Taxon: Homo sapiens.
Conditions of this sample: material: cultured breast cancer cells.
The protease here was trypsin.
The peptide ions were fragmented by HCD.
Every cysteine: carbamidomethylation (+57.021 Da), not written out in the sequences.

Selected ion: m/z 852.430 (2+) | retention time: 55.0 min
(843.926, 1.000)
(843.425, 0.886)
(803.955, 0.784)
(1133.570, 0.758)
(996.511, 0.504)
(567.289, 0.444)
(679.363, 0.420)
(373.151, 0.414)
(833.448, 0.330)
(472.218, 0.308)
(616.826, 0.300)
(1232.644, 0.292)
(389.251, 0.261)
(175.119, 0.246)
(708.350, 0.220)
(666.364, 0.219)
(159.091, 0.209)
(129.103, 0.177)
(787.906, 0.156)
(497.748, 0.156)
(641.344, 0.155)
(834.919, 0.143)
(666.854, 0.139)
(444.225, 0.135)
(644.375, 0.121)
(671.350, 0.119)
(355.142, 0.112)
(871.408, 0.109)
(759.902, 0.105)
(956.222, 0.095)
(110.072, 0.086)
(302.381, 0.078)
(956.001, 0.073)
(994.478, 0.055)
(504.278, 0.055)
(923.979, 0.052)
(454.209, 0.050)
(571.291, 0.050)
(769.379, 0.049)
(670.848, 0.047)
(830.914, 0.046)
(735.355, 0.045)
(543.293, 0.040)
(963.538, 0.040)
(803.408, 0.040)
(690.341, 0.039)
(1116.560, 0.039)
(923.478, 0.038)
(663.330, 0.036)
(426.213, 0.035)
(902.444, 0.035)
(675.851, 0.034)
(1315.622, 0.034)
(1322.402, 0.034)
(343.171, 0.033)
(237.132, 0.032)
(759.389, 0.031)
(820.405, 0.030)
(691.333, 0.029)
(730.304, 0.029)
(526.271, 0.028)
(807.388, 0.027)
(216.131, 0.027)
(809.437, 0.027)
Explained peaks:
y1 +R: 175.119
y3 +TL: 389.251
y4 +D: 504.278
y7 +SNK: 833.448
y8 +Y: 996.511
y9 +H: 1133.570
y9^2: 567.289
y10 +V: 1232.644
y10^2: 616.826
y11^2 +V: 666.364
y12^2 +W: 759.389
y13^2 +G: 787.906
b3 +EGW: 373.151
b4 +V: 472.218
b5 +V: 571.291
b6 +H: 708.350
b7 +Y: 871.408
b11: 1315.622
y9-NH3: 1116.560
b3-H2O: 355.142
b4-H2O: 454.209
b6-H2O: 690.341
a4: 444.225
a5: 543.293
prec-H2O^2: 843.425
prec-NH3^2: 843.926
immonium H: 110.072
immonium W: 159.091
Sequence: EGWVVHYSNKDTLR (0.99)
Mods: none
Chemical formula: C76H114N22O23
Backbone bonds with an ion: 10 of 13
Protein's organism: Homo sapiens
Precursor neutral mass: 1702.845 Da